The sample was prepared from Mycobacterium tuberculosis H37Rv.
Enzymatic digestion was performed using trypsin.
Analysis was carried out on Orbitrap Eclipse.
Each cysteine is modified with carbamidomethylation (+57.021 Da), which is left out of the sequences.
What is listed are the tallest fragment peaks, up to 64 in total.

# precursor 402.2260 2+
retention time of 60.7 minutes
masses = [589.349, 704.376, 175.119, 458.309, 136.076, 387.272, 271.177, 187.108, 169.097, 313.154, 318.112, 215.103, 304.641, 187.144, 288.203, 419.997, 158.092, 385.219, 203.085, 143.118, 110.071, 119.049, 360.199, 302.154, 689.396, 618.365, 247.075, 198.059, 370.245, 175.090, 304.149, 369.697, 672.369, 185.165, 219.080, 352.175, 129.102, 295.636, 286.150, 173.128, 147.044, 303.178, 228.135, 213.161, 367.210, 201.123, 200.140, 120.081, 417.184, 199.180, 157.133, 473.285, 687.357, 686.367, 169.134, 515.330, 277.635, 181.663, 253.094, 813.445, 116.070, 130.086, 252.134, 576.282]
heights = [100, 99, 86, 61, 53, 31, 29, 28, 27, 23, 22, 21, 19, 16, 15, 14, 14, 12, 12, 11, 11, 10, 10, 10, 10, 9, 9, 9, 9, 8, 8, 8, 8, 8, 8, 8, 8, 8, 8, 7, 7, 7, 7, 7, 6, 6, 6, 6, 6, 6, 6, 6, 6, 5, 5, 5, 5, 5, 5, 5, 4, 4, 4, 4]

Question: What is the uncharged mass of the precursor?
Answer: It is 802.437 Da, since (m/z − 1.00728) × 2 gives that value.

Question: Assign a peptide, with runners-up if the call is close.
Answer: VDMAVLR
Chance of being right: 99%
Competing matches: none found

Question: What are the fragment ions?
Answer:
- y5, 589.35
- y6, 704.38
- y1, 175.12
- y4, 458.31
- y3, 387.27
- y2-NH3, 271.18
- a2, 187.11
- DMA internal, 318.11
- b2, 215.10
- y2, 288.20
- y1-NH3, 158.09
- MA internal, 203.09
- MAV internal, 302.15
- DM internal, 247.08
- y3-NH3, 370.25
- MA-CO internal, 175.09
- VL-CO internal, 185.17
- DM-CO internal, 219.08
- VL internal, 213.16
- b4, 417.18
- y6-NH3, 687.36
- y6-H2O, 686.37

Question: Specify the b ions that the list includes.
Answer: b2 and b4.

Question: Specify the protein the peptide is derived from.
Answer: Probable restriction system protein Mrr (mrr, I6Y9K2), residues 97 to 103.

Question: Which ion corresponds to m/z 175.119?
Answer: m/z 175.119 = y1; the last residue (R), charge 1+.

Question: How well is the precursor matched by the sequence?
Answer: From the calculated m/z, 402.2258, an error of +0.4 ppm follows.